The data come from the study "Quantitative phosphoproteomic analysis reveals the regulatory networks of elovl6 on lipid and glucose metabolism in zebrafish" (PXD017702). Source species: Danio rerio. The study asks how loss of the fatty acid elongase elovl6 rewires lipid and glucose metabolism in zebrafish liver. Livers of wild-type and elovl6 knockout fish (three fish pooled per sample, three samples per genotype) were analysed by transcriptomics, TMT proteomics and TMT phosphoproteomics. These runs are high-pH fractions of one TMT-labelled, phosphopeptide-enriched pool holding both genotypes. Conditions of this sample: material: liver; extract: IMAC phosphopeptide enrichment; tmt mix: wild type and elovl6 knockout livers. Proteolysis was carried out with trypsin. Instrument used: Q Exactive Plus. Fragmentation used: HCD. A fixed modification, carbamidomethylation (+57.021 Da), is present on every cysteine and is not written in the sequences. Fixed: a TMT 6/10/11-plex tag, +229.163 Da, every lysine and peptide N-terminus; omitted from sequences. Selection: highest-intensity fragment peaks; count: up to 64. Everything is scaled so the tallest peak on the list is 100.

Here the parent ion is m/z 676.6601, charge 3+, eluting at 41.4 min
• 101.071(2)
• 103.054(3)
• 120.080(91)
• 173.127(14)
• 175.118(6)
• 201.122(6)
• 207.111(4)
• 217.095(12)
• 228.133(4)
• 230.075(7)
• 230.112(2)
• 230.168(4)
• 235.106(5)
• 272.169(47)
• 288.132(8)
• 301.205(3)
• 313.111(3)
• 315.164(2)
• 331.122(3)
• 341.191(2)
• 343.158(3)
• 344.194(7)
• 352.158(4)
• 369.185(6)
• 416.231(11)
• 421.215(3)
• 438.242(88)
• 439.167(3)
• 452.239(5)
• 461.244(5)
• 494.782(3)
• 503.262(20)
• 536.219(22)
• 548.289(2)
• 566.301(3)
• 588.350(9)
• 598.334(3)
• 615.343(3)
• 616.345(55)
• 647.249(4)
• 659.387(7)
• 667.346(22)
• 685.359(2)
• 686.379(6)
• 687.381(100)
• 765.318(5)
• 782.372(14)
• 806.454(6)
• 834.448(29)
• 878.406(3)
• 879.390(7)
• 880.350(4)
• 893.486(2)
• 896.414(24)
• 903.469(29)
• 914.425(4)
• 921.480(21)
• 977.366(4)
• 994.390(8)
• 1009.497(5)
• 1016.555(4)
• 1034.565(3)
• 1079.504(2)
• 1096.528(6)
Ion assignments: y1 +R 175.118, y2 +P 272.169, y3 +S(+79.97) 439.167, y4 +P 536.219, y6 +TQ 765.318, y7 +D 880.350, y8 +N 994.390, b1 +A 301.205, b2 +D 416.231, b3 +S 503.262, b4 +L 616.345, b5 +A 687.381, b6 +F 834.448, b7 +S 921.480, b8 +L 1034.565, y3-H3PO4 341.191, y4-H3PO4 438.242, y5-H3PO4 566.301, y5-NH3 647.249, y6-H3PO4 667.346, y7-H3PO4 782.372, y8-H3PO4 896.414, y8-NH3 977.366, y9-H3PO4 1009.497, y10-H3PO4 1096.528, b4-H2O 598.334, b7-H2O 903.469, b8-H2O 1016.555, a4 588.350, a5 659.387, a6 806.454, a7 893.486, internal SL-CO 173.127, internal SL 201.122, internal FS-CO 207.111, internal FS-H2O 217.095, internal LN 228.133, internal ND 230.075, internal TQ 230.112, internal FS 235.106, internal NDT-H2O 313.111, internal SLN 315.164, internal NDT 331.122, internal LND 343.158, imm. Q 101.071, imm. F 120.080, intact tag 230.168
Match: ADSLAFSLNDTQPS(+79.97)PR, 99%
Modified residues: phosphorylation on S14
Molecular formula: C81[13C]4H136N22[15N]O32P
Share of listed intensity explained: 91%
Cleavages seen: 14 of 15
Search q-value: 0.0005
Protein: Uncharacterized protein isoform X1 (LOC100001114, A0AC58ISR3)
Protein's organism: Danio rerio
Precursor neutral mass: 2026.958 Da